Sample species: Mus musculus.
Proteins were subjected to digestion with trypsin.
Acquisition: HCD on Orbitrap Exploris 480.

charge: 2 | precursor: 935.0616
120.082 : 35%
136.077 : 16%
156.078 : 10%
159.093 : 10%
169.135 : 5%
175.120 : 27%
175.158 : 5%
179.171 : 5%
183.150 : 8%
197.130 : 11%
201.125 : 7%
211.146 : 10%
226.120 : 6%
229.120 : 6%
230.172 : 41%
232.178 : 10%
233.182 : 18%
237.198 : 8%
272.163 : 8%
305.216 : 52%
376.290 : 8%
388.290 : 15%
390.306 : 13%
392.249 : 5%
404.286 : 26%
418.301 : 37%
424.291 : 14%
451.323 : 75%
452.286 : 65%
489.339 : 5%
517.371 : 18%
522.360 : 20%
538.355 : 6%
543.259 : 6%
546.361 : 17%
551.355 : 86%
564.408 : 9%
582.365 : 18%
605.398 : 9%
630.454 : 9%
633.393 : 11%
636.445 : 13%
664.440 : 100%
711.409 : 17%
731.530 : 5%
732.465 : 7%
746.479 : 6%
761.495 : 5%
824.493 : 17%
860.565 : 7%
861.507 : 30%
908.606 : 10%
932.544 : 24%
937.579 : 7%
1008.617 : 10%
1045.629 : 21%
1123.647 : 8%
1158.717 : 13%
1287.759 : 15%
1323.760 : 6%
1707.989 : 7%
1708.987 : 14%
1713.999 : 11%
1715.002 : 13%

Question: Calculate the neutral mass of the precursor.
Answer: With 1.00728 as the proton mass, (m/z − 1.00728) × 2 = 1868.109 Da.

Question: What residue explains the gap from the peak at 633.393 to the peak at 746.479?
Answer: The separation is 113.086, consistent with leucine or isoleucine (L/I) at residue mass 113.084.

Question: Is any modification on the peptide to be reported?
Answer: Yes, list a TMTpro tag on the N-terminus and a TMTpro tag on K11.

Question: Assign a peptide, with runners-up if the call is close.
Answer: (+304.21)-LQSLDALLEMK(+304.21) (99%)

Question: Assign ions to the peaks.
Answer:
305.216  whole tag
390.306  a1
418.301  b1
451.323  y1
546.361  b2
582.365  y2
605.398  a3
633.393  b3
711.409  y3
746.479  b4
824.493  y4
861.507  b5
932.544  b6
937.579  y5
1008.617  y6
1045.629  b7
1123.647  y7
1158.717  b8
1287.759  b9
1323.760  y9

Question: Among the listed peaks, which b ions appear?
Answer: b1, b2, b3, b4, b5, b6, b7, b8 and b9.

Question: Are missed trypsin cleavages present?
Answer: It has none.